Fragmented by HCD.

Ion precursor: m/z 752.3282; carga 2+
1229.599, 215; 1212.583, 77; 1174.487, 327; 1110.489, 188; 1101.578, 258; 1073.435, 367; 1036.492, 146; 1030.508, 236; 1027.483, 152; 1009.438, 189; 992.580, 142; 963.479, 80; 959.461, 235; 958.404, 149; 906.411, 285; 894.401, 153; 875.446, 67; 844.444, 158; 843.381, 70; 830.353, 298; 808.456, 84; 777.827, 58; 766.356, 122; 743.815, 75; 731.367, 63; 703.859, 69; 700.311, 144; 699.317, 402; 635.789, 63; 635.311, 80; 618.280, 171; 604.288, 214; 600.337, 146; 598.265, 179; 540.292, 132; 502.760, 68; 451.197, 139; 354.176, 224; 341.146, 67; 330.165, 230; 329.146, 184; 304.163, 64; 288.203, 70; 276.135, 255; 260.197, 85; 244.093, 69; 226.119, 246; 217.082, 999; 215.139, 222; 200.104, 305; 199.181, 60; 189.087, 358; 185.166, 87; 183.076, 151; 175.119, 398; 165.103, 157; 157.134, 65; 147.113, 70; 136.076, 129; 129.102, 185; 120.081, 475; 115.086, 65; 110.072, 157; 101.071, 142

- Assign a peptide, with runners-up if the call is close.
  SELTDQMTFM[Oxidation]ER
P(correct): 99%
Alternatives: none close

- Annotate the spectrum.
  imm. Q: 101.071
imm. F: 120.081
y1: 175.119
a2: 189.087
b2: 217.082
y2: 304.163
b3: 330.165
y3: 451.197
y4: 598.265
y5-CH4SO: 635.311
y5: 699.317
precursor-NH3++: 743.815
y6-CH4SO: 766.356
y6: 830.353
y7: 958.404
y8-CH4SO: 1009.438
y8: 1073.435
y9-CH4SO: 1110.489
y9: 1174.487

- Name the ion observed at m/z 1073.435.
  The ion y8 accounts for m/z 1073.435: the last 8 residues (DQMTFMER), charge 1+.